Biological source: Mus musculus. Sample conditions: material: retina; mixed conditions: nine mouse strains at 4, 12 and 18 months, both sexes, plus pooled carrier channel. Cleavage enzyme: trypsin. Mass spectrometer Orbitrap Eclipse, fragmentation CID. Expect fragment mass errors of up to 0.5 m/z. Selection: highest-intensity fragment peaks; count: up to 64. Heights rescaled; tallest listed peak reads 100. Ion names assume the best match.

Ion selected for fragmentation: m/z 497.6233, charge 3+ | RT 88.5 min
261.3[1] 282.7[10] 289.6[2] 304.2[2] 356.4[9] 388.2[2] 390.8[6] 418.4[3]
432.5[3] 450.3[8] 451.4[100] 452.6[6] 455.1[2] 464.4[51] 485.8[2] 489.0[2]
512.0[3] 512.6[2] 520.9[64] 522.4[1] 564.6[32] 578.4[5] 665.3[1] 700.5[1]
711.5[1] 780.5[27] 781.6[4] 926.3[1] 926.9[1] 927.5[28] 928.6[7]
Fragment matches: 451.4 (y1), 564.6 (y2), 282.7 (y2²⁺), 356.4 (y3²⁺), 418.4 (b1), 578.4 (b2), 780.5 (b4), 390.8 (b4²⁺), 927.5 (b5), 464.4 (b5²⁺), 520.9 (b6²⁺), 512.0 (b6-H2O²⁺), 452.6 (y1+i), 781.6 (b4+i), 928.6 (b5+i)
Sequence: [TMTpro]-LC[Carbamidomethyl]SDFLK[TMTpro], probability 98%
Theoretical neutral mass: 1489.8460 Da; Precursor mass error: +1.4 ppm; Explained intensity: 91%